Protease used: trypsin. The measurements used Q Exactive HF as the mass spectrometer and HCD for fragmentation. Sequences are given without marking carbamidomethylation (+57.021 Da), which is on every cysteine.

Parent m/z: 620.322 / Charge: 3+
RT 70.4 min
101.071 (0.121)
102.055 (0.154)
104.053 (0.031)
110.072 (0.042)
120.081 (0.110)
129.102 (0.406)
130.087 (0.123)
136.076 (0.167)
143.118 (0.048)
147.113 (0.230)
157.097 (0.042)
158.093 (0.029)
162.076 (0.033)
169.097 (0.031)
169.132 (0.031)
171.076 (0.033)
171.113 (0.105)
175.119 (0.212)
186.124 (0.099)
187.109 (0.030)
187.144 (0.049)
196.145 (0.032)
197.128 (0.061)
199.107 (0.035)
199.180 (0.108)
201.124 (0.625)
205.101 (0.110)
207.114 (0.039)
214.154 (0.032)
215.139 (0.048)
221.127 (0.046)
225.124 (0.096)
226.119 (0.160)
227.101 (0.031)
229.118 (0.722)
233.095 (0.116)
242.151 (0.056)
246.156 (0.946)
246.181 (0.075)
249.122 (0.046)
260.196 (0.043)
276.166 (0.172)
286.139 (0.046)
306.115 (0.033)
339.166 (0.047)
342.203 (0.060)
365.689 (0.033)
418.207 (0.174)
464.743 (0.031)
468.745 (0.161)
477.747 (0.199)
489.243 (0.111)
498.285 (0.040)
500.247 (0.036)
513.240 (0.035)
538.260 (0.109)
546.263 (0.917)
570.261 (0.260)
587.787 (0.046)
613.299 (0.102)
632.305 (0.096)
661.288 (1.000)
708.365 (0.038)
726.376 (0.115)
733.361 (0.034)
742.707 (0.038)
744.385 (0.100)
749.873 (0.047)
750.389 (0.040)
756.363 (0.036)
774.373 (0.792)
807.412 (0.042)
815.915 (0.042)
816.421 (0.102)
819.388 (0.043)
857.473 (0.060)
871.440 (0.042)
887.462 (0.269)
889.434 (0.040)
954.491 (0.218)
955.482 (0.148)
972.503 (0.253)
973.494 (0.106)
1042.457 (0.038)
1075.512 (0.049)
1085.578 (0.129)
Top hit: VEIGKENTTIIDGAGDAR
How sure: 99%
Modifications: none | Chemical formula: C77H131N23O30 | Calculated monoisotopic mass: 1857.9432 Da | Matched intensity: 63% | Precursor neutral mass: 1857.944 Da
What each peak is:
imm. E: 102.055
internal IG-CO: 143.118
y1-NH3: 158.093
internal IG: 171.113
y1: 175.119
internal GK: 186.124
internal TI-CO: 187.144
internal TI-H2O: 197.128
a2: 201.124
internal TI: 215.139
b2: 229.118
y2: 246.156
internal IDG: 286.139
b3: 342.203
y4: 418.207
b9-H2O++: 477.747
y5: 489.243
y6: 546.263
y7: 661.288
y15-H2O++: 750.389
y8-H2O: 756.363
y8: 774.373
b16++: 807.412
y16++: 815.915
b8: 871.440
y9: 887.462
b9-H2O: 954.491
b9-NH3: 955.482
b9: 972.503
b10: 1085.578